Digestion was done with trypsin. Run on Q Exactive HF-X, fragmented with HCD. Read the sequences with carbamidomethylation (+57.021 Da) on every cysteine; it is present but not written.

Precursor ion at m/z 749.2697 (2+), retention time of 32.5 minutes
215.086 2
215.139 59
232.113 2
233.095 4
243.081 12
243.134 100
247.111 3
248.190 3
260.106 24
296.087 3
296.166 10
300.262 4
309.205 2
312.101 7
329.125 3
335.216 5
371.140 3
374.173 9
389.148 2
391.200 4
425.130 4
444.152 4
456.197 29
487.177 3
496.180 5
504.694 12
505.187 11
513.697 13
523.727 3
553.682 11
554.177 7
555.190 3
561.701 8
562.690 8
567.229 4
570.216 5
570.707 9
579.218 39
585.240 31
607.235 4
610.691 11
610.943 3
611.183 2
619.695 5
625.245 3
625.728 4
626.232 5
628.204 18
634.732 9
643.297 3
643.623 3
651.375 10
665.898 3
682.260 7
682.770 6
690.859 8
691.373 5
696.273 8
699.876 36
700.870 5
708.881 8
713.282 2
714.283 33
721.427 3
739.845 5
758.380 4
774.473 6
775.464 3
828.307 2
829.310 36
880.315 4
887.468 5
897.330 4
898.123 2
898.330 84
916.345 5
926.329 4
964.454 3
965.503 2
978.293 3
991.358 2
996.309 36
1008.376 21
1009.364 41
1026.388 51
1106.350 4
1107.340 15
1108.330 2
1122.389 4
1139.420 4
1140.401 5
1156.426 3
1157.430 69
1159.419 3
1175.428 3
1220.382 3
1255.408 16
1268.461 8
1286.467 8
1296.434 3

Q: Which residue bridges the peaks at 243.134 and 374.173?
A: They sit 131.039 apart, and that matches methionine (M) (residue mass 131.040).

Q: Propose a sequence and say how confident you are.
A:
  LEMQS(+79.97)DEECDR(+6.02) (confidence 0.99)

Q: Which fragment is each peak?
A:
- 296.166: y2
- 456.197: y3
- 585.240: y4
- 714.283: y5
- 829.310: y6
- 996.309: y7
- 562.690: y8++
- 1255.408: y9
- 628.204: y9++
- 243.134: b2
- 374.173: b3
- 567.229: y4-H2O
- 696.273: y5-H2O
- 898.330: y7-H3PO4
- 978.293: y7-H2O
- 1026.388: y8-H3PO4
- 1106.350: y8-H2O
- 1107.340: y8-NH3
- 513.697: y8-H3PO4++
- 553.682: y8-H2O++
- 554.177: y8-NH3++
- 1157.430: y9-H3PO4
- 579.218: y9-H3PO4++
- 619.695: y9-NH3++
- 1286.467: y10-H3PO4
- 215.139: a2
- 232.113: int MQ-CO
- 260.106: int MQ
- 371.140: int EMQ-H2O
- 389.148: int EMQ

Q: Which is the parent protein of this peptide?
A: Zinc finger protein Helios (IKZF2, Q9UKS7), residues 52 to 62.

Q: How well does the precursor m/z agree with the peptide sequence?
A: Calculation gives m/z 749.2701, hence an error of -0.5 ppm.